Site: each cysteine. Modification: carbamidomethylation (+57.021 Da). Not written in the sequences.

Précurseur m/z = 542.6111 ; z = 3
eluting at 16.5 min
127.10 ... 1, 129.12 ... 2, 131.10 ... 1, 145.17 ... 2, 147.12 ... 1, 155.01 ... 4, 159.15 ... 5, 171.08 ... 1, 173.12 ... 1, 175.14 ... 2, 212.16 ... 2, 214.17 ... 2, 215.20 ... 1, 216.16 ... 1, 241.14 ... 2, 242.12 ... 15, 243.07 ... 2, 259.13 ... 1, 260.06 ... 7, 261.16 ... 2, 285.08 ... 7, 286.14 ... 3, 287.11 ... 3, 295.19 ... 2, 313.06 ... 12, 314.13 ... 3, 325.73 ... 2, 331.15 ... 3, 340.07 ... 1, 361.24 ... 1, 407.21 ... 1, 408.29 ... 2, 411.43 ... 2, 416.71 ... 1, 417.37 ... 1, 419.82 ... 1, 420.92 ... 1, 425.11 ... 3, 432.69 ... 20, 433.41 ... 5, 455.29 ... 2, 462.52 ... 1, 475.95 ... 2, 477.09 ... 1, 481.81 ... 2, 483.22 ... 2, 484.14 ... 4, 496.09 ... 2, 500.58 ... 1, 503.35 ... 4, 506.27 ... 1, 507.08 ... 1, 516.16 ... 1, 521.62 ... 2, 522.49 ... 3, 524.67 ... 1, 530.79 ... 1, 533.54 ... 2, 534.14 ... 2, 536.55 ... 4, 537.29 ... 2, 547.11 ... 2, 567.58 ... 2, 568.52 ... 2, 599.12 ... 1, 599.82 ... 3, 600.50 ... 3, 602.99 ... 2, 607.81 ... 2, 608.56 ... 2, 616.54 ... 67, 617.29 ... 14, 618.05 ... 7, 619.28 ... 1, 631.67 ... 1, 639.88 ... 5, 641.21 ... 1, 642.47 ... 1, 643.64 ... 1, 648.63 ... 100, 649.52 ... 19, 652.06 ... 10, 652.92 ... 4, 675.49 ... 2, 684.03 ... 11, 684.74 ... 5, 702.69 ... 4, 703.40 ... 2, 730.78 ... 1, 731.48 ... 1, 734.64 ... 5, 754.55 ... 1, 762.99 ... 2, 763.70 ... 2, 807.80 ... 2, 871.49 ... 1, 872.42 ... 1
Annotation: 175.14 y1, 599.82 y12(2+), 648.63 y13(2+), 432.69 y13(3+), 684.03 y14(2+), 159.15 b2, 260.06 b3, 331.15 b4, 455.29 b10(2+), 242.12 b3-H2O, 313.06 b4-H2O
Top candidate: TGTAPGNRPGVAAGPM(ox)R
Reliability: confident
Other candidates: none found
Chemical formula: C66H112N24O22S
Matched intensity: 39%
Bond coverage: 6 of 16
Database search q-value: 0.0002
Precursor neutral mass: 1624.811 Da

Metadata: The specimen is from Methylorubrum extorquens PA1. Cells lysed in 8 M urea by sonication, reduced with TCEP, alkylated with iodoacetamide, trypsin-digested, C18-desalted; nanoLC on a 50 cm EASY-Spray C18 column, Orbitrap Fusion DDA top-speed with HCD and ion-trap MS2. Conditions of this sample: strain: PA1; material: bacterial cells; setting: in planta (Arabidopsis thaliana phyllosphere). The digesting enzyme was trypsin. How were the spectra acquired? On Orbitrap Fusion, using HCD. The fragment scans are low resolution (about ±0.5 m/z).